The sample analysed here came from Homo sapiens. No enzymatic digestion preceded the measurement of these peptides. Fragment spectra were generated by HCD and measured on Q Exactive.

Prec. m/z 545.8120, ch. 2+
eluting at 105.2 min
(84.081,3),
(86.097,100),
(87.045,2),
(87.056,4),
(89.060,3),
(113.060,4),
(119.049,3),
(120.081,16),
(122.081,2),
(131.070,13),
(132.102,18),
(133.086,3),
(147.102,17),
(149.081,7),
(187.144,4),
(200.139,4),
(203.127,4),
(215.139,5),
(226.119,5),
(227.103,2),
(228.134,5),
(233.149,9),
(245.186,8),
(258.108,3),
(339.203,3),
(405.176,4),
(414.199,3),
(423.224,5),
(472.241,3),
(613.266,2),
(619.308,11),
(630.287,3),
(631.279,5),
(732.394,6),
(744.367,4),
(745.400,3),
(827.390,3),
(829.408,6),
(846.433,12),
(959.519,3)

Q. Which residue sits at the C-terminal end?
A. Leucine or isoleucine, i.e. L/I.

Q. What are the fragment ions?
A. immonium K-NH3 (84.081); immonium L/I (86.097); immonium N (87.056); immonium F (120.081); y1 (132.102); internal-IN-CO (200.139); b2-H2O (226.119); b2-NH3 (227.103); internal-IN (228.134); y2 (245.186); b3-H2O (339.203); b4 (472.241); b5 (619.308); b6 (732.394); b7-NH3 (829.408); b7 (846.433); b8 (959.519)

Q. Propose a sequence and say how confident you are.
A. KDLDFINLL
Estimated probability: 0.99